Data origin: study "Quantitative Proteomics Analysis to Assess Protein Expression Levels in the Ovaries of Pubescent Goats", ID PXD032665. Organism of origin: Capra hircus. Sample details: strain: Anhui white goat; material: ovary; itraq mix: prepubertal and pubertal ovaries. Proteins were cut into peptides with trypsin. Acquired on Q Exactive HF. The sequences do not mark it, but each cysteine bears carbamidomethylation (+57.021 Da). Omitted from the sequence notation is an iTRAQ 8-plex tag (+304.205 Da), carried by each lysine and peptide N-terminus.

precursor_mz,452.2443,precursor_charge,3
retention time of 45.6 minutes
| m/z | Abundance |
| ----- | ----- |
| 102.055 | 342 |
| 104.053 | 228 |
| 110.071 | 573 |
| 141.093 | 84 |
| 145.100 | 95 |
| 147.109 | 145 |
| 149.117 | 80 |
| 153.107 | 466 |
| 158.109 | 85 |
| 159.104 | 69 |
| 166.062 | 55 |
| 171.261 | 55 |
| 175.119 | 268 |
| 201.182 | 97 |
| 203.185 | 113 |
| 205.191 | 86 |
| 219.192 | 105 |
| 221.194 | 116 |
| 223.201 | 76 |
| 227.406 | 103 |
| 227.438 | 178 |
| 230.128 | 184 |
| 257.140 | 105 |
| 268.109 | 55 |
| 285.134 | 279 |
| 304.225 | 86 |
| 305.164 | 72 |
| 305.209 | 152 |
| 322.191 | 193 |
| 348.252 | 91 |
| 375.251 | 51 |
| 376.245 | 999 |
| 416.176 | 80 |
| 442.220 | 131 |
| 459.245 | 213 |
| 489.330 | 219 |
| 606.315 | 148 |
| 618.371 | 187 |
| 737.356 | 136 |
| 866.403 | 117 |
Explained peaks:
ion	m/z
b1	376.245
imm. H	110.071
imm. E	102.055
FH internal	285.134
y1	175.119
imm. M	104.053
b2	489.330
y3	459.245
y2	322.191
b3	618.371
y3^2	230.128
y4	606.315
y5	737.356
y3-17	442.220
y6	866.403
FH-28 internal	257.140
a1	348.252
MFH internal	416.176
y2-17	305.164
Suggested sequence: AIEMFHFR, high, 99%
Modifications: only the fixed ones
Molecular formula: C56[13C]7H95N16[15N]O14S
Monoisotopic mass: 1353.7170 Da
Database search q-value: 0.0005
Source protein: Acyl-coenzyme A thioesterase 11 (ACOT11, A0A452FQX9)
Observed mass: 1353.711 Da
Order not shown by the fragments: none